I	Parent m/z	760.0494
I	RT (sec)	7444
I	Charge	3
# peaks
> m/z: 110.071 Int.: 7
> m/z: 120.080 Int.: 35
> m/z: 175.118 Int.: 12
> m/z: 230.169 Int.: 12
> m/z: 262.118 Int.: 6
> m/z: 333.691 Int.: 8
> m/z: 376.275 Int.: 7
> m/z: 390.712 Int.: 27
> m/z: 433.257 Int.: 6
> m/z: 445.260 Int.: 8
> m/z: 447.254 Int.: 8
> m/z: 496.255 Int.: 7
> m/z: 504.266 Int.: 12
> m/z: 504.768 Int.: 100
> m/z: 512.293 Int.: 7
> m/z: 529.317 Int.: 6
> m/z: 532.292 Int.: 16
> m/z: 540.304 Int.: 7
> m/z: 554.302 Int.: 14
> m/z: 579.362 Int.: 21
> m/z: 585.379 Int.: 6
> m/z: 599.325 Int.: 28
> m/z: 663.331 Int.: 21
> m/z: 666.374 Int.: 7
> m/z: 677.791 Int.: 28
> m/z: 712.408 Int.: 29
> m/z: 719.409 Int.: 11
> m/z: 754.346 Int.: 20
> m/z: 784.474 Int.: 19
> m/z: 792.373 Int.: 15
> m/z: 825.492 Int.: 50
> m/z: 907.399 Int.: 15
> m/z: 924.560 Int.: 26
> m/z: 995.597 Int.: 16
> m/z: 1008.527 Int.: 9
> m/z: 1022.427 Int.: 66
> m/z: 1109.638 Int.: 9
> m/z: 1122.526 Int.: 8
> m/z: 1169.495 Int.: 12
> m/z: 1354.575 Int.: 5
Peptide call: (+229.16)-SQSMEDDFNAVLLSHTVR
Est. probability: 99%
Next best: none in contention
Mods: a TMT 6/10/11-plex tag on the N-terminus
Theoretical neutral mass: 2277.1262 Da
Cleavages seen: 14 of 17
Measured neutral mass: 2277.126 Da
Order taken from the database: S1-Q2, H15-V17
Fragment ions:
* 110.071 = Imm-H
* 120.080 = Imm-F
* 175.118 = y1
* 230.169 = cleaved tag
* 262.118 = internal FN
* 445.260 = b2
* 512.293 = y4
* 532.292 = b3
* 599.325 = y5
* 663.331 = b4
* 712.408 = y6
* 792.373 = b5
* 825.492 = y7
* 907.399 = b6
* 924.560 = y8
* 995.597 = y9
* 1022.427 = b7
* 1109.638 = y10
* 1169.495 = b8
* 1354.575 = b10

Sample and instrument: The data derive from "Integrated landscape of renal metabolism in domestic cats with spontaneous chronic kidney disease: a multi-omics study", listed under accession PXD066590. Taxonomy: Felis catus. Recorded for this sample: material: kidney cortex. The peptides result from digestion with trypsin. Measurements were performed with Orbitrap Fusion Lumos as the instrument.